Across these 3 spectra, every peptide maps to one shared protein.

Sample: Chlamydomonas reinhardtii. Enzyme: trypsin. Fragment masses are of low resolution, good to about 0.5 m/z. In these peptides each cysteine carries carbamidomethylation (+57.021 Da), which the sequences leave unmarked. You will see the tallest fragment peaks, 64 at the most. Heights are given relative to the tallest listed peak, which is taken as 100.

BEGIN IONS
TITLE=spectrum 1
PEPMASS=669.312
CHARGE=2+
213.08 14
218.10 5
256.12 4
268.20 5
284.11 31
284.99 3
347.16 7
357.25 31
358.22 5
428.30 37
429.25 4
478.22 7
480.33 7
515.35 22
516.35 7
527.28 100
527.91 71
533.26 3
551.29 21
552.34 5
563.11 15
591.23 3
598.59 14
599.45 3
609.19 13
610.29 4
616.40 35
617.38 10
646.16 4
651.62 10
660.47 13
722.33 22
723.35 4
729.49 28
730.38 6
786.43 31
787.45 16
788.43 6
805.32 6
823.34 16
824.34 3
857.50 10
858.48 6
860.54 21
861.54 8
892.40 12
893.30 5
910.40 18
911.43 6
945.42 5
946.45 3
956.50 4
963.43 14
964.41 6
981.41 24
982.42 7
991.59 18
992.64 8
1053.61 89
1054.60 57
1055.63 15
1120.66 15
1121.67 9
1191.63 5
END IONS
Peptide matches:
1. GCEMMLTSAPIK 99%
Marked peaks:
| m/z | ion |
|---|---|
| 428.30 | y4 |
| 616.40 | y6 |
| 357.25 | y3 |
| 729.49 | y7 |
| 981.41 | b9 |
| 722.33 | b6 |
| 515.35 | y5 |
| 860.54 | y8 |
| 910.40 | b8 |
| 991.59 | y9 |
| 823.34 | b7 |
| 1120.66 | y10 |
| 963.43 | b9-H2O |
| 609.19 | b5 |
| 660.47 | prec-H2O^2 |
| 892.40 | b8-H2O |
| 617.38 | y6 M+1 |
| 1121.67 | y10 M+1 |
| 992.64 | y9 M+1 |
| 861.54 | y8 M+1 |
| 982.42 | b9 M+1 |
| 478.22 | b4 |
| 516.35 | y5 M+1 |
| 347.16 | b3 |
| 730.38 | y7 M+1 |
| 805.32 | b7-H2O |
| 911.43 | b8 M+1 |
| 1191.63 | b11 |
| 358.22 | y3 M+1 |
| 893.30 | b8-H2O M+1 |
| 218.10 | b2 |
| 429.25 | y4 M+1 |
| 610.29 | b5 M+1 |
| 723.35 | b6 M+1 |
| 824.34 | b7 M+1 |
| 591.23 | b5-H2O |

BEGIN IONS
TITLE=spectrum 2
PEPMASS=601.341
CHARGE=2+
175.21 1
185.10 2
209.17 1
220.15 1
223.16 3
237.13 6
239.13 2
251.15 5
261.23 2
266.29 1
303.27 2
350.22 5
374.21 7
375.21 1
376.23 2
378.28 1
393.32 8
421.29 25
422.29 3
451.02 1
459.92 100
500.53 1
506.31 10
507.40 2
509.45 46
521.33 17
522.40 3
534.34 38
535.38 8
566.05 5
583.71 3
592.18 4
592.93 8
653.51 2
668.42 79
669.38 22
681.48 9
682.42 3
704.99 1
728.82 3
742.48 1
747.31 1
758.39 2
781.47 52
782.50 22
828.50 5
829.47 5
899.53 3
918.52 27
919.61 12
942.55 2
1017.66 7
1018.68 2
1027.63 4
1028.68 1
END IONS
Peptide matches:
1. ALVHIFFAQR 99%
Marked peaks:
| m/z | ion |
|---|---|
| 459.92 | y7^2 |
| 668.42 | y5 |
| 781.47 | y6 |
| 509.45 | y8^2 |
| 534.34 | b5 |
| 918.52 | y7 |
| 421.29 | b4 |
| 669.38 | y5 M+1 |
| 782.50 | y6 M+1 |
| 521.33 | y4 |
| 919.61 | y7 M+1 |
| 681.48 | b6 |
| 535.38 | b5 M+1 |
| 393.32 | a4 |
| 374.21 | y3 |
| 1017.66 | y8 |
| 828.50 | b7 |
| 566.05 | y9^2 |
| 1027.63 | b9 |
| 422.29 | b4 M+1 |
| 899.53 | b8 |
| 522.40 | y4 M+1 |
| 682.42 | b6 M+1 |
| 1018.68 | y8 M+1 |
| 185.10 | b2 |
| 1028.68 | b9 M+1 |
| 375.21 | y3 M+1 |

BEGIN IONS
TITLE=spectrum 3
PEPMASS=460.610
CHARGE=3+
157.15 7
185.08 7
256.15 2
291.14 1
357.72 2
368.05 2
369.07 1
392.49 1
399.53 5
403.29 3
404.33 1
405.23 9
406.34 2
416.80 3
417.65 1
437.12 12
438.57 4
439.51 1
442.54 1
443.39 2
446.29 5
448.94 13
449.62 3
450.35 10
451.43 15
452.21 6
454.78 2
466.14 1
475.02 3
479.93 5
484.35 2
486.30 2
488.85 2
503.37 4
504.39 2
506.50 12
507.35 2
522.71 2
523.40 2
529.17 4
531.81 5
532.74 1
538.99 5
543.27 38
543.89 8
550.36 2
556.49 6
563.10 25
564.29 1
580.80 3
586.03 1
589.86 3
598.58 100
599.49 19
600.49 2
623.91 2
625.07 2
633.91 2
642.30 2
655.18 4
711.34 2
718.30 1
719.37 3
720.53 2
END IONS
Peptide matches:
1. ALALDIAAGRRPR 99%
Marked peaks:
| m/z | ion |
|---|---|
| 598.58 | y11^2 |
| 563.10 | y10^2 |
| 448.94 | y8^2 |
| 437.12 | y12^3 |
| 506.50 | y9^2 |
| 185.08 | b2 |
| 256.15 | b3 |

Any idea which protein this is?
Uncharacterized protein (CHLRE_16g695050v5, A0A2K3CS97).

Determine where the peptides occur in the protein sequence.
GCEMMLTSAPIK (159-170), ALALDIAAGRRPR (196-208), ALVHIFFAQR (282-291).

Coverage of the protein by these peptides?
35 of 734 residues (5%).